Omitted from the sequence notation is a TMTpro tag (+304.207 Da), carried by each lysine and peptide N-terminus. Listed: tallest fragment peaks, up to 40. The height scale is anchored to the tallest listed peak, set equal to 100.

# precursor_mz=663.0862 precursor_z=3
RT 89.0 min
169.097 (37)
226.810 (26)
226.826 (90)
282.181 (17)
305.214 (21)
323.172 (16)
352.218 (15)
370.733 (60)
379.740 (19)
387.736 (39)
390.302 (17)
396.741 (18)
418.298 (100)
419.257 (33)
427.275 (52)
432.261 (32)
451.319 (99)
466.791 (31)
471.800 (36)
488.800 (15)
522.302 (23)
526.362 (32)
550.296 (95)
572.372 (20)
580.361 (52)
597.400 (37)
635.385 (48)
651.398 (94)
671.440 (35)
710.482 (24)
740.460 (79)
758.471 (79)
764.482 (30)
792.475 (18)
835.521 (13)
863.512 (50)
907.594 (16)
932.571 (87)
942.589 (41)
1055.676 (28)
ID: LPGVSIALPALAEK (0.99)
PTMs: only the fixed ones
Chemical formula: C80[13C]14H161N17[15N]4O24
Precursor error: -0.3 ppm
Explained intensity: 53%
Neutral mass: 1986.237 Da
Peptide ends: one end was not made by the enzyme
Residues the ladder does not order: P2-G3, I6-A7
Ion assignments: PA internal at 169.097, ALP internal at 282.181, cleaved tag at 305.214, a1 at 390.302, b1 at 418.298, y1 at 451.319, y6++ at 466.791, b3 at 572.372, y2 at 580.361, y3 at 651.398, b4 at 671.440, b5-H2O at 740.460, b5 at 758.471, y4 at 764.482, y5 at 835.521, y6 at 932.571, b7 at 942.589, b8 at 1055.676

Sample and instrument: Protease used: trypsin. Instrument used: Orbitrap Fusion Lumos.